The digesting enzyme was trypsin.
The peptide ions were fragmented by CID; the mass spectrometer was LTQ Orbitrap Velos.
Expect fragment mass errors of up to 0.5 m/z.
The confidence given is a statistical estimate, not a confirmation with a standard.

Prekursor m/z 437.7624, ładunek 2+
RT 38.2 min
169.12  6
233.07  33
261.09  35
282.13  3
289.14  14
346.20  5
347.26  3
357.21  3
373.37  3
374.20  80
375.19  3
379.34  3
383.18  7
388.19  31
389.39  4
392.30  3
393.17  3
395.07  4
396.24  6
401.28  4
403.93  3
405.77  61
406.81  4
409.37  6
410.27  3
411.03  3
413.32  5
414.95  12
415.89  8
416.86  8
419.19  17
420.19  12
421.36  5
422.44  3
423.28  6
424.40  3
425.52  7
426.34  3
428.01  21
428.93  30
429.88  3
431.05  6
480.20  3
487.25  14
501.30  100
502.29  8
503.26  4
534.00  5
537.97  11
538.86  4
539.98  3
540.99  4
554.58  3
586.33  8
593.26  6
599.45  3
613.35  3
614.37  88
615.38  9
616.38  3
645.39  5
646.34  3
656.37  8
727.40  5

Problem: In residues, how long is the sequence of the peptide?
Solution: A total of 7 residues.

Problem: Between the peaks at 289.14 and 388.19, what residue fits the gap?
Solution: The peaks are 99.05 apart, matching valine (V) with residue mass 99.07.

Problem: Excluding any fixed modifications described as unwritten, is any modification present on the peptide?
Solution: Yes, record oxidation on M1.

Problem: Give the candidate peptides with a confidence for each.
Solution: M(+15.99)LILVNR - 0.99

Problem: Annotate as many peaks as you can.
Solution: y2 = 289.14 | y3 = 388.19 | y4 = 501.30 | y5 = 614.37 | y6 = 727.40 | b2 = 261.09 | b3 = 374.20 | b4 = 487.25 | b5 = 586.33 | a2 = 233.07 | a3 = 346.20 | precursor-H2O 2+ = 428.93 | b3 iso1 = 375.19 | y4 iso1 = 502.29 | y5 iso1 = 615.38

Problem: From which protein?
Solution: Alpha-amylase (CD630_08860, Q18A77), residues 561 to 567.

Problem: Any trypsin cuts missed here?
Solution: None present.

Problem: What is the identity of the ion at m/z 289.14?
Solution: m/z 289.14 is labelled y2, which refers to the last 2 residues (NR), charge 1+.

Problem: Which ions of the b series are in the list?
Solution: b2, b3, b4 and b5.